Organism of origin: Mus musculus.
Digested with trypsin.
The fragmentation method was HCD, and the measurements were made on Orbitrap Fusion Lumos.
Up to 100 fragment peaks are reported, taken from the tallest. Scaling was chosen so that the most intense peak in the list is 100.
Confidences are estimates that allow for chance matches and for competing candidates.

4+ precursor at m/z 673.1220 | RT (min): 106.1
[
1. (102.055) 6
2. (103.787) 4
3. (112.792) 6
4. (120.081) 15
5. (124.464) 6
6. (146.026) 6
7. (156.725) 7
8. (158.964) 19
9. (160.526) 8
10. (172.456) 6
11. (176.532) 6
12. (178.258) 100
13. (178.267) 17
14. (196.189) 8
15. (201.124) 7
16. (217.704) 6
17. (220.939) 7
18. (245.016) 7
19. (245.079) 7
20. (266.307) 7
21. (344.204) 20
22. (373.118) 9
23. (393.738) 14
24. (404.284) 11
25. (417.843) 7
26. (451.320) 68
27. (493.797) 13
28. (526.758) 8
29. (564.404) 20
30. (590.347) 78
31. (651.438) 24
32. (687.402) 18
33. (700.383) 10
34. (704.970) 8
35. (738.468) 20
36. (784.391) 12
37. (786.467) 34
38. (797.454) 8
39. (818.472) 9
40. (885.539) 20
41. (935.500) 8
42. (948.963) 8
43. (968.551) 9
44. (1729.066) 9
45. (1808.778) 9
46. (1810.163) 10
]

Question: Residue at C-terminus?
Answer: The residue is lysine (K).

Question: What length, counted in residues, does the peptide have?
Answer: Residues: 19.

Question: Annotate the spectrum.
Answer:
m/z 451.320: y1
m/z 564.404: y2
m/z 651.438: y3
m/z 738.468: y4
m/z 968.551: y6
m/z 404.284: b1
m/z 590.347: b3
m/z 687.402: b4
m/z 786.467: b5
m/z 885.539: b6
m/z 201.124: int(VT)
m/z 102.055: imm E
m/z 120.081: imm F

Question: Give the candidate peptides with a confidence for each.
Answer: (tmtpro)-VADPVVTFC(cam)ETVVETSSLK(tmtpro)
Probability: 99%